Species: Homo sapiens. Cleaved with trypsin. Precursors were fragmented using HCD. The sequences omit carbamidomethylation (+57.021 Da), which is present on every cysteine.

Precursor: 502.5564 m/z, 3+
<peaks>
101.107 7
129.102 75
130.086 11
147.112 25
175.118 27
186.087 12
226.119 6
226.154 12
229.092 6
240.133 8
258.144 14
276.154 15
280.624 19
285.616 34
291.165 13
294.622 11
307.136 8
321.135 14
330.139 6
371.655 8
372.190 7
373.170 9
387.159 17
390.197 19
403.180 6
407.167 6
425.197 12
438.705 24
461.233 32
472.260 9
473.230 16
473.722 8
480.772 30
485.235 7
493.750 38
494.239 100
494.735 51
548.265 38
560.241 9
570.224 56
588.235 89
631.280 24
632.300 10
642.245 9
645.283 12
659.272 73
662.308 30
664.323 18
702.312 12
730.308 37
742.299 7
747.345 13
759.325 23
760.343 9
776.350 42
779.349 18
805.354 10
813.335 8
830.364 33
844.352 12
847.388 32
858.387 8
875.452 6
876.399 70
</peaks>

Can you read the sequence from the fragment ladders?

Neutral precursor mass: 1504.647 Da, from m/z 502.5564 at charge 3+.

y series read C-terminus first; origin at water plus a proton (19.018):
y1 147.112: +128.094 = K
y2 276.154: +129.042 = E
y3 390.197: +114.043 = N
y4 461.233: +71.036 = A
y5 548.265: +87.032 = S
y6 662.308: +114.043 = N
y7 776.350: +114.042 = N
y8 847.388: +71.038 = A
From the end of the y ladder to the whole peptide (MH+): 658.27 = residues left unassigned

b series, read from the N-terminus, starting from a proton (1.007):
b 387.159: +386.152 = residues left unassigned
b 588.235: +201.076 = a gap that fits N + S (order open)
b 659.272: +71.037 = A
b 730.308: +71.036 = A
b 844.352: +114.044 = N

Sequence with mass gaps: [gap 386.152][gap 201.076]AANNSANEK.

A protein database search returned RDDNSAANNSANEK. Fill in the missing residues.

386.152: RDD, 386.155 by calculation
201.076: NS, 201.075 by calculation
Whole peptide: calculated 1504.650 Da, measured 1504.647.

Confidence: secure, 99%
Fragment assignments:
ion	m/z
y1	147.11
y2	276.15
y3	390.20
y4	461.23
y5	548.27
y6	662.31
y7	776.35
y8	847.39
b3	387.16
b5	588.24
b5²⁺	294.62
b6	659.27
b6²⁺	330.14
b7	730.31
b8	844.35
y1-H2O	129.10
y1-NH3	130.09
y2-H2O	258.14
y3-H2O	372.19
y3-NH3	373.17
y6-NH3	645.28
y7-NH3	759.33
y8-NH3	830.36
b5-H2O	570.22
b5-H2O²⁺	285.62
b6-NH3	642.25
b6-H2O²⁺	321.14
a5	560.24
a6	631.28
a7	702.31
int(AN)	186.09
int(NN)	229.09
imm(K)	101.11